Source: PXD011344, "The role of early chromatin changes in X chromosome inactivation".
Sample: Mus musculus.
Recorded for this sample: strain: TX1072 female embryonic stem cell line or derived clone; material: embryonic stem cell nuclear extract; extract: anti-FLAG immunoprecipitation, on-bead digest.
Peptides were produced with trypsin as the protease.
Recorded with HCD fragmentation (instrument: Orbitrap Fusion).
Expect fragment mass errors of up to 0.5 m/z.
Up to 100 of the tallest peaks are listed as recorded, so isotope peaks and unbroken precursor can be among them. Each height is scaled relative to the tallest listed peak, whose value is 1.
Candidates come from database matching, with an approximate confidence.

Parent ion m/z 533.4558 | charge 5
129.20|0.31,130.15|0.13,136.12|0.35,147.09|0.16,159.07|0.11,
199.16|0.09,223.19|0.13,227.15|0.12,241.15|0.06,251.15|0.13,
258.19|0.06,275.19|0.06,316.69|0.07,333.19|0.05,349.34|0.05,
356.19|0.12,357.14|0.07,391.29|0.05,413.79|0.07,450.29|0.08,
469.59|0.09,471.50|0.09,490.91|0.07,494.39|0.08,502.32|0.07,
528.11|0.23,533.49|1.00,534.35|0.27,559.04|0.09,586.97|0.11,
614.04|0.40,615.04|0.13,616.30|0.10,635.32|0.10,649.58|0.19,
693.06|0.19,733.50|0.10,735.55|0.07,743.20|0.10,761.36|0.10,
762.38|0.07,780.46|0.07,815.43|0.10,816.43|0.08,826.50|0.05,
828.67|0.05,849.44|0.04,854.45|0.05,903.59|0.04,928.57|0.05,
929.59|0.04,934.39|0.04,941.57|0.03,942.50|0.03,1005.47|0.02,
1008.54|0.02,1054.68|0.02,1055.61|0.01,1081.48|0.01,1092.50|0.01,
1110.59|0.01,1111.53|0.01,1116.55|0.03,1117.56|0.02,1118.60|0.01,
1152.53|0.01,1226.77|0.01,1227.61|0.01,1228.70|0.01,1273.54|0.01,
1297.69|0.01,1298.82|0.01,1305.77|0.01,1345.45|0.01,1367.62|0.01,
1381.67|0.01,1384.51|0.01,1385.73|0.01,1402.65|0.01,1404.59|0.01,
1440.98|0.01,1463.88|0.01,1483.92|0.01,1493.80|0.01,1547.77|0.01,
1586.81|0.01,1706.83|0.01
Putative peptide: M[Oxidation]KDLQEPEEYSAGDLDHDLSVKK
Confidence in the match: confident
Not ruled out: -
Monoisotopic mass: 2662.2432 Da
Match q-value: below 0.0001
Measured neutral mass: 2662.243 Da
Order not fixed by the main ion series: M1-D3, L4-Q5, G13-D14, H17-V21
Ion assignments:
614.04  y11++
136.12  imm(Y)
129.20  y1-H2O
528.11  y9++
693.06  y13++
649.58  y12++
147.09  y1
356.19  y3-H2O
635.32  y17+++
761.36  b6
743.20  b6-H2O
471.50  y8++
559.04  b9++
494.39  b8++
413.79  y7++
316.69  b5++
275.19  y2
391.29  b3
826.50  y7
903.59  y16++
941.57  y8
1116.55  b9
1117.56  b9 M+1
1054.68  y9
1055.61  y9 M+1
1152.53  y10-NH3
1297.69  y12
1226.77  y11
1227.61  y11 M+1
1298.82  y12 M+1
1547.77  y14